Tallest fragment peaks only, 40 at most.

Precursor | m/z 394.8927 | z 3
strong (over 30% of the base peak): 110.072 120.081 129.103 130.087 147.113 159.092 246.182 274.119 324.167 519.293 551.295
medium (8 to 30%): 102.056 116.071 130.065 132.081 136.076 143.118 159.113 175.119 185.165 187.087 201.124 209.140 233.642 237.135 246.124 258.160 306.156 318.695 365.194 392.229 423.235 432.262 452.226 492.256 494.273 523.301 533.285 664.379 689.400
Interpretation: SVHVAGLSWVK
Conf.: 99%
Modified residues: none
Formula: C55H87N15O14
Precursor mass error: +0.5 ppm
Explained intensity: 77%
Bond coverage: 8 of 10
Residues whose order the peaks leave open: S1-H3
Interpreted peaks:
- y4, 519.293
- b3, 324.167
- y1, 147.113
- b6, 551.295
- internal SW, 274.119
- y2, 246.182
- imm. H, 110.072
- y1-H2O, 129.103
- imm. W, 159.092
- y1-NH3, 130.087
- y3, 432.262
- a2, 159.113
- internal SW-CO, 246.124
- b4, 423.235
- internal VH, 237.135
- b3-H2O, 306.156
- b5, 494.273
- internal LS, 201.124
- y6, 689.400
- internal VH-CO, 209.140
- internal HVAG, 365.194
- b6-H2O, 533.285
- b7, 664.379
- a6, 523.301

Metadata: The sample comes from Homo sapiens. Sample conditions: material: saliva; clinical group: healthy; fraction: 1. Digested with trypsin. Method used for fragmentation: HCD.